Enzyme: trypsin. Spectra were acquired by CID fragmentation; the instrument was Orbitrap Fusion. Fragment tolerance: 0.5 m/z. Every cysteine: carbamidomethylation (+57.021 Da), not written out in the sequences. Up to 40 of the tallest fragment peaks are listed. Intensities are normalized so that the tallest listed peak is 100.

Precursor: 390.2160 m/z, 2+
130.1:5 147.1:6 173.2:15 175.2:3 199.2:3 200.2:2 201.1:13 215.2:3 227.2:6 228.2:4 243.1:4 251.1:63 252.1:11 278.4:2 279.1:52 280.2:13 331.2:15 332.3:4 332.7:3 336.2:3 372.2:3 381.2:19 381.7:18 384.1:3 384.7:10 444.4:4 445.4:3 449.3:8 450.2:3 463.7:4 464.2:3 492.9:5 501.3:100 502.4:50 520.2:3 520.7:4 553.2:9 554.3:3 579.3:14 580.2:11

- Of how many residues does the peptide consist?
  Residue count: 7.

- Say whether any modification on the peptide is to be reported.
  No.

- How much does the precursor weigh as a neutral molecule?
  778.417 Da, calculated as (m/z − 1.00728) × 2.

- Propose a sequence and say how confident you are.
  DYGIALK [99%]

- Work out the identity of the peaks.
  501.3 y5 | 251.1 a2 | 279.1 b2 | 381.2 p-H2O 2+ | 331.2 y3 | 449.3 b4 | 147.1 y1 | 130.1 y1-NH3 | 444.4 y4 | 520.2 b5 | 336.2 b3 | 450.2 b4 isotope

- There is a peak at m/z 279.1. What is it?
  At m/z 279.1: b2, corresponding to the first 2 residues (DY), charge 1+.

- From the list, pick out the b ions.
  b2, b3, b4 and b5.

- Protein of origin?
  Trafficking protein particle complex subunit 8 (AB1Y20_001120, A0AB34K6S9), residues 363 to 369.